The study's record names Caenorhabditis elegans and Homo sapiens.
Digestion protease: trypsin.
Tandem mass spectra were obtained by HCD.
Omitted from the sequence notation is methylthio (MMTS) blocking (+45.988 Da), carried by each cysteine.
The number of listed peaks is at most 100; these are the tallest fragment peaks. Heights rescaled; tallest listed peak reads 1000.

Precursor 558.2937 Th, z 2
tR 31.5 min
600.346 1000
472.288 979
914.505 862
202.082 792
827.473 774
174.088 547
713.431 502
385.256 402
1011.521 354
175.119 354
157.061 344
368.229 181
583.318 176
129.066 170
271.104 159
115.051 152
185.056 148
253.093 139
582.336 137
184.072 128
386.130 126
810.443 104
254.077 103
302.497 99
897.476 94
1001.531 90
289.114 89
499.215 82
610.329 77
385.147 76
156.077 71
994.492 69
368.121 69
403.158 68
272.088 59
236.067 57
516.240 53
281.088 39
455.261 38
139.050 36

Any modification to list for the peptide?
No, there is none to report.

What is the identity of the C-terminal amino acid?
Arginine, i.e. R.

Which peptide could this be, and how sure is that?
NSSNLQSPLR, high, 99%

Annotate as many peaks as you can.
y1 at 175.119, y3 at 385.256, y4 at 472.288, y5 at 600.346, y6 at 713.431, y7 at 827.473, y8 at 914.505, y9 at 1001.531, b2 at 202.082, b3 at 289.114, b4 at 403.158, b5 at 516.240, y3-NH3 at 368.229, y4-NH3 at 455.261, y5-H2O at 582.336, y5-NH3 at 583.318, y7-NH3 at 810.443, y8-NH3 at 897.476, b2-H2O at 184.072, b2-NH3 at 185.056, b3-H2O at 271.104, b3-NH3 at 272.088, b4-H2O at 385.147, b4-NH3 at 386.130, b5-NH3 at 499.215, a2 at 174.088

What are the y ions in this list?
y1, y3, y4, y5, y6, y7, y8 and y9.

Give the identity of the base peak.
The peak at m/z 600.346 belongs to y5, i.e. the last 5 residues (QSPLR), charge 1+.

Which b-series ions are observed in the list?
b2, b3, b4 and b5.

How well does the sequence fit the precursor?
The mass error is -0.2 ppm, as the calculated m/z is 558.2938.